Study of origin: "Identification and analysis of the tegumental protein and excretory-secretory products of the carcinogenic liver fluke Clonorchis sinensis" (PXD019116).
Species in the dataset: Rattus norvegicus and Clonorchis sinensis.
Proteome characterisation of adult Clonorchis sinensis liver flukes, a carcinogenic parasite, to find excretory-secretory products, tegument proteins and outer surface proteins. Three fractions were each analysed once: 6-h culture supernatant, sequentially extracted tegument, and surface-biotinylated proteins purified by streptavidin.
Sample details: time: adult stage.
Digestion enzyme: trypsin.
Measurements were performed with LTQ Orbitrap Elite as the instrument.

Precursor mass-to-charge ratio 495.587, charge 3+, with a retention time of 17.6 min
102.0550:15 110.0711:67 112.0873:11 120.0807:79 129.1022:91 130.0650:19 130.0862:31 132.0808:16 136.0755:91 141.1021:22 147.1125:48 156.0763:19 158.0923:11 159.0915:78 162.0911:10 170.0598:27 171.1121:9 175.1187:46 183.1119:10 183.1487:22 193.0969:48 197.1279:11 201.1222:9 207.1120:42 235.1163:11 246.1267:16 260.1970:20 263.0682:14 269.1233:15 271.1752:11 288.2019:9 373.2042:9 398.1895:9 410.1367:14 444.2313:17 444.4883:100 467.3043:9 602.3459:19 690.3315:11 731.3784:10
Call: SFERPHEWQLR (moderate)
Observed mass: 1483.739 Da
Identified fragments: 120.0807 immonium F | 159.0915 immonium W | 110.0711 immonium H | 175.1187 y1 | 207.1120 a2 | 602.3459 y4 | 102.0550 immonium E | 112.0873 immonium R-NH3 | 158.0923 y1-NH3 | 271.1752 y2-NH3 | 731.3784 y5 | 288.2019 y2